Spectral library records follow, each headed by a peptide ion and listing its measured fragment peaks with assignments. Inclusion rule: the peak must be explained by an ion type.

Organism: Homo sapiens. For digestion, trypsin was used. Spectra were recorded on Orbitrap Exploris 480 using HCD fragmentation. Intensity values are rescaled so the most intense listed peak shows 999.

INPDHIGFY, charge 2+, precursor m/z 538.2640
mz: 120.081, intensity: 755, ion: immonium F
mz: 136.076, intensity: 766, ion: immonium Y
mz: 182.081, intensity: 717, ion: y1
mz: 200.139, intensity: 343, ion: a2
mz: 211.108, intensity: 512, ion: b2-NH3
mz: 223.156, intensity: 110, ion: internal-HI-CO
mz: 228.134, intensity: 696, ion: b2
mz: 251.151, intensity: 171, ion: internal-HI
mz: 253.093, intensity: 98, ion: internal-DH
mz: 327.129, intensity: 96, ion: internal-NPD
mz: 329.149, intensity: 136, ion: y2
mz: 350.146, intensity: 999, ion: internal-PDH
mz: 424.700, intensity: 189, ion: y7 2+
mz: 463.231, intensity: 477, ion: internal-PDHI
mz: 499.254, intensity: 70, ion: y4
mz: 520.251, intensity: 379, ion: internal-PDHIG
mz: 549.280, intensity: 90, ion: a5
mz: 560.252, intensity: 112, ion: b5-NH3
mz: 577.268, intensity: 117, ion: b5
mz: 636.314, intensity: 301, ion: y5
mz: 667.319, intensity: 538, ion: internal-PDHIGF
mz: 730.349, intensity: 127, ion: b7-NH3
mz: 751.347, intensity: 84, ion: y6
mz: 830.386, intensity: 98, ion: y7-H2O
mz: 848.392, intensity: 933, ion: y7
mz: 962.431, intensity: 166, ion: y8
Chance of being right: 0.99